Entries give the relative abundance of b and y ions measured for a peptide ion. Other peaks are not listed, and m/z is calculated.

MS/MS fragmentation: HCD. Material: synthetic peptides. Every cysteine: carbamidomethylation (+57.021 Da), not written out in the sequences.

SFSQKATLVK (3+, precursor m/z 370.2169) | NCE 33
147.113 100 y1
235.108 22 b2
246.181 44 y2
322.140 2 b3
330.226 4 y6(2+)
359.265 14 y3
437.771 23 y8(2+)
460.313 23 y4
481.769 3 b9(2+)
511.306 3 y9(2+)
531.350 44 y5
649.330 2 b6
659.445 46 y6
787.504 3 y7
874.536 2 y8

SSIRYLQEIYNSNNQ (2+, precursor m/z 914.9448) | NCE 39
147.076 22 y1
175.071 2 b2
261.119 17 y2
288.155 1 b3
375.162 2 y3
424.735 4 b7(2+)
444.257 23 b4
489.256 4 b8(2+)
607.320 11 b5
720.404 16 b6
848.462 24 b7
977.505 100 b8
1090.589 23 b9
1253.652 13 b10
1367.695 12 b11
1454.727 2 b12
1541.734 2 y12
1568.770 3 b13

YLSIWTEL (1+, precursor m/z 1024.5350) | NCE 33
132.102 4 y1
261.145 11 y2
277.155 93 b2
362.192 11 y3
364.187 100 b3
477.271 5 b4
548.271 9 y4
663.350 18 b5
764.398 7 b6
893.440 5 b7

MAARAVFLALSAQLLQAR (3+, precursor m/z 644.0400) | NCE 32
175.119 18 y1
246.156 19 y2
374.215 32 y3
430.744 18 b8(2+)
466.263 23 b9(2+)
487.299 74 y4
522.805 7 b10(2+)
566.321 12 b11(2+)
600.383 48 y5
722.411 6 b14(2+)
728.441 71 y6
747.397 36 b7
799.478 53 y7
860.481 47 b8
886.510 94 y8
931.518 100 b9
999.595 22 y9
1044.602 20 b10
1070.632 8 y10
1131.634 10 b11
1202.671 9 b12
1330.730 6 b13

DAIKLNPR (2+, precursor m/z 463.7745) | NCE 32
175.119 6 y1
187.071 17 b2
272.172 12 y2
300.155 4 b3
314.200 27 y5(2+)
370.742 14 y6(2+)
386.215 23 y3
406.261 12 y7(2+)
499.299 81 y4
541.334 3 b5
627.394 100 y5
740.478 21 y6

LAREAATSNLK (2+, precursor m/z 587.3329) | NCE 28
147.113 40 y1
185.128 3 b2
260.197 21 y2
341.230 5 b3
374.240 7 y3
400.717 4 b8(2+)
457.738 19 b9(2+)
461.272 9 y4
514.280 11 b10(2+)
562.320 5 y5
612.346 16 b6
713.394 17 b7
800.426 27 b8
833.436 8 y8
914.469 100 b9
1027.553 75 b10